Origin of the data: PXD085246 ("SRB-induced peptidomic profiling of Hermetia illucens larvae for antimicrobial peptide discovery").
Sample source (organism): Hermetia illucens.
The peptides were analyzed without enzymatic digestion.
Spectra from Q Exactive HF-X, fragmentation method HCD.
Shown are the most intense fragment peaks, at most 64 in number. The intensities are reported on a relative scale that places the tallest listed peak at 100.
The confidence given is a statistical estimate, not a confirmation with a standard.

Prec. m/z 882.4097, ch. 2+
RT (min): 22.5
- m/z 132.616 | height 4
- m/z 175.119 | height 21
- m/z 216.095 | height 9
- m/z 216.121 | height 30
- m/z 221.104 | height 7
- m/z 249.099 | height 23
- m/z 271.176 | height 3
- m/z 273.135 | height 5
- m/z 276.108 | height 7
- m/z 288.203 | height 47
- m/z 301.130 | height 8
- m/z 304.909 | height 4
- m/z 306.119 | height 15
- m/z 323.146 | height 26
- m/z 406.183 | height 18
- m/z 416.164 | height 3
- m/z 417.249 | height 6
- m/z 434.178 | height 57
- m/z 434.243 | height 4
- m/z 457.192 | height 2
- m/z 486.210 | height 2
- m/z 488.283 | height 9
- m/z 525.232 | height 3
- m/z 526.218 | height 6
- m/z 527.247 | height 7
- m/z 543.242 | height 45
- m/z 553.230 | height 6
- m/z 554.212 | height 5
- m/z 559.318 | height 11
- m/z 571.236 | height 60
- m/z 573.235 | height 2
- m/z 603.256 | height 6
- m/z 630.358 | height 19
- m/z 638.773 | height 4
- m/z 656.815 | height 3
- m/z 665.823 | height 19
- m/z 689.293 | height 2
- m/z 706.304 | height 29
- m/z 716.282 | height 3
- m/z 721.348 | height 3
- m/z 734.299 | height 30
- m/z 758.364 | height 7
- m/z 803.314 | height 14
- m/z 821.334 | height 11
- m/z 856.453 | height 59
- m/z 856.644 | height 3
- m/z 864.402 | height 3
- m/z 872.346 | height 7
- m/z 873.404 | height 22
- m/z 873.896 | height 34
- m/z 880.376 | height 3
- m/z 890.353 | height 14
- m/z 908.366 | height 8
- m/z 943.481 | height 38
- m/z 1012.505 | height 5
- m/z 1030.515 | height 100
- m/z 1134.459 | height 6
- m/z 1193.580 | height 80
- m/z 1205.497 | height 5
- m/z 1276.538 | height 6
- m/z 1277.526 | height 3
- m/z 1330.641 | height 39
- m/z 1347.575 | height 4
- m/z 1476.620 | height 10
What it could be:
- [-17.0265]-QHGQHYSSPEAAAEIR [firm]
Modified residues: cyclisation to pyroglutamate on the N-terminus; Elemental formula: C75H110N24O26; Monoisotopic mass: 1762.8023 Da; Matched intensity: 90%; Backbone bonds with an ion: 13 of 15; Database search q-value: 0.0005; Observed mass: 1762.805 Da; Residues the ladder does not order: Q1-H2, P9-E10
Peak annotations: 1030.515 y10 | 1193.580 y11 | 571.236 b5 | 856.453 y8 | 434.178 b4 | 288.203 y2 | 543.242 a5 | 1330.641 y12 | 943.481 y9 | 873.896 parent-NH3++ | 734.299 b6 | 706.304 a6 | 323.146 internal HGQ | 249.099 b2 | 873.404 parent-H2O++ | 175.119 y1 | 630.358 y6 | 665.823 y12++ | 406.183 a4 | 306.119 b3 | 803.314 b7-H2O | 890.353 b8-H2O | 559.318 y5 | 821.334 b7 | 1476.620 b14 | 488.283 y4 | 908.366 b8 | 301.130 internal HY | 758.364 y14++ | 221.104 a2 | 1276.538 b12 | 603.256 b11++ | 417.249 y3 | 553.230 b5-H2O | 1134.459 b10 | 1205.497 b11 | 554.212 b5-NH3 | 1012.505 y10-H2O | 273.135 internal HY-CO | 1347.575 b13 | 638.773 b12++ | 880.376 a8 | 271.176 y2-NH3 | 656.815 y12-H2O++ | 416.164 b4-H2O | 486.210 internal GQHY